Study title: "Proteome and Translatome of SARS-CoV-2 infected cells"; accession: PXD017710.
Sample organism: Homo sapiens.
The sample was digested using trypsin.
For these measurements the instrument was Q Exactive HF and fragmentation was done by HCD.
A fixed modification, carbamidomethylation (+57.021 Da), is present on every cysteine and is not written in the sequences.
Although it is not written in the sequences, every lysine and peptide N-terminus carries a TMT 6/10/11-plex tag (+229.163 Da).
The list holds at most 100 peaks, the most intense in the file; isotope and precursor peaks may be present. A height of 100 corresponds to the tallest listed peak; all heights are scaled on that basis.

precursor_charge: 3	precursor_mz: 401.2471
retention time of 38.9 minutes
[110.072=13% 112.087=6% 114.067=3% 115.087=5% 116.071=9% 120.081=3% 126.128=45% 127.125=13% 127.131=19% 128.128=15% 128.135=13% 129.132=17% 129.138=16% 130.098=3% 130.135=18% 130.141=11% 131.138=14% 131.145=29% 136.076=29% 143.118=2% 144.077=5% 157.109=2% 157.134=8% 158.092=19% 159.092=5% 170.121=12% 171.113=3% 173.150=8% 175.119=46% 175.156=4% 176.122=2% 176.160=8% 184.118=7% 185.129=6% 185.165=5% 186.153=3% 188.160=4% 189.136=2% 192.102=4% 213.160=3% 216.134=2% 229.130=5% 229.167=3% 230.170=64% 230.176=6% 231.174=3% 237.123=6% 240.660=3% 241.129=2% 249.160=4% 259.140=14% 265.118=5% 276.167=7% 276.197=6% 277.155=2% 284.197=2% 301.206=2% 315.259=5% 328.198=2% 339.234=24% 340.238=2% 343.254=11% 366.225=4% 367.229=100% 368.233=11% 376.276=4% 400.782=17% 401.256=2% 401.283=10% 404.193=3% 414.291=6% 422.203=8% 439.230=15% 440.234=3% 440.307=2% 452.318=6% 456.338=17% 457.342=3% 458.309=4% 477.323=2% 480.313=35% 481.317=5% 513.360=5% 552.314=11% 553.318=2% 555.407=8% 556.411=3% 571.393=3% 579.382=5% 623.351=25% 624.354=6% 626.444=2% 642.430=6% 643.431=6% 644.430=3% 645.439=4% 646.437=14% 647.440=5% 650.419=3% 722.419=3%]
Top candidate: HLVALYTR
Conf.: secure
Elemental formula: C53[13C]4H93N14[15N]O13 | Intensity explained: 75% | Backbone bonds with an ion: 7 of 7 | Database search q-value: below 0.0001 | Protein's organism: Homo sapiens | Stretches of unproven order: none
Annotation:
- 110.072: imm. H
- 112.087: imm. R-NH3
- 126.128: tag reporter
- 127.125: tag reporter
- 127.131: tag reporter
- 128.128: tag reporter
- 128.135: tag reporter
- 129.132: tag reporter
- 129.138: tag reporter
- 130.135: tag reporter
- 130.141: tag reporter
- 131.138: tag reporter
- 131.145: tag reporter
- 136.076: imm. Y
- 143.118: VA-CO internal
- 157.109: y1-H2O
- 157.134: AL-CO internal
- 158.092: y1-NH3
- 171.113: VA internal
- 175.119: y1
- 176.122: y1 isotope
- 184.118: b1++
- 185.129: AL internal
- 185.165: LV-CO internal
- 213.160: LV internal
- 230.170: whole tag
- 231.174: whole tag isotope
- 237.123: YT-CO internal
- 240.660: b2++
- 249.160: LY-CO internal
- 259.140: y2-NH3
- 265.118: YT internal
- 276.167: y2
- 277.155: LY internal
- 284.197: LVA internal
- 339.234: a1
- 340.238: a1 isotope
- 367.229: b1
- 368.233: b1 isotope
- 422.203: y3-NH3
- 439.230: y3
- 440.234: y3 isotope
- 452.318: a2
- 480.313: b2
- 481.317: b2 isotope
- 552.314: y4
- 553.318: y4 isotope
- 579.382: b3
- 623.351: y5
- 624.354: y5 isotope
- 650.419: b4
- 722.419: y6